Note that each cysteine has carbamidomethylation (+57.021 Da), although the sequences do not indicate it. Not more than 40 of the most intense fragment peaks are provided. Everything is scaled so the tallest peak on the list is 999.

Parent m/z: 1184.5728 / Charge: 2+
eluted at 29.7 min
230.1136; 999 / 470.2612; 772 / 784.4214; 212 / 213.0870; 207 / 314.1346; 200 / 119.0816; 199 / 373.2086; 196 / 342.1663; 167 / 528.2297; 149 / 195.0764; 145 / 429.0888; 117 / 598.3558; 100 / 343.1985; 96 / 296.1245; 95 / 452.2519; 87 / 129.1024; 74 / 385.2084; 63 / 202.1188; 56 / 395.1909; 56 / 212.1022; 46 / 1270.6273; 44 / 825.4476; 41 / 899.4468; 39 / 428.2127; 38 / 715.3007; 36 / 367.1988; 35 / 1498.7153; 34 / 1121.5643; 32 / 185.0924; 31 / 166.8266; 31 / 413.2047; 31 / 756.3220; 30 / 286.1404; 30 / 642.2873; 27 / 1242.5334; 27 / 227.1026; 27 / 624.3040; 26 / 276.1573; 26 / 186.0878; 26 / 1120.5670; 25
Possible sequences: {"TQIPDTVN(deam)GGNSGNLDGEKPPEK": "60%", "TQIPDTVNGGNSGNLDGEKPPEK with an M+1 precursor": "30%"}
Source protein: Ras-related protein Rab-27B (RAB27B, O00194)
Residues: 192-214
Organism: Homo sapiens
Precursor neutral mass: 2367.131 Da
Marked peaks, assuming the first: 129.1024 (y1-H2O), 202.1188 (a2), 212.1022 (b2-H2O), 213.0870 (b2-NH3), 227.1026 (int. PE), 230.1136 (b2), 276.1573 (y2), 286.1404 (int. LDG), 296.1245 (int. PDT-H2O), 314.1346 (int. PDT), 343.1985 (b3), 373.2086 (y3), 413.2047 (int. PDTV), 452.2519 (y4-H2O), 470.2612 (y4), 528.2297 (int. PDTVN(deam)), 598.3558 (y5), 784.4214 (y7), 899.4468 (y8), 1270.6273 (y12), 1498.7153 (y15)

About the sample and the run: Species: Homo sapiens. Recorded for this sample: clinical group: histologically normal; time: adult; material: platelets; extract: SDS-PAGE gel protein fractionation; method: gel fractionation, LTQ Orbitrap Velos; fraction: 13. Proteins were proteolysed with trypsin. Fragmentation type: HCD.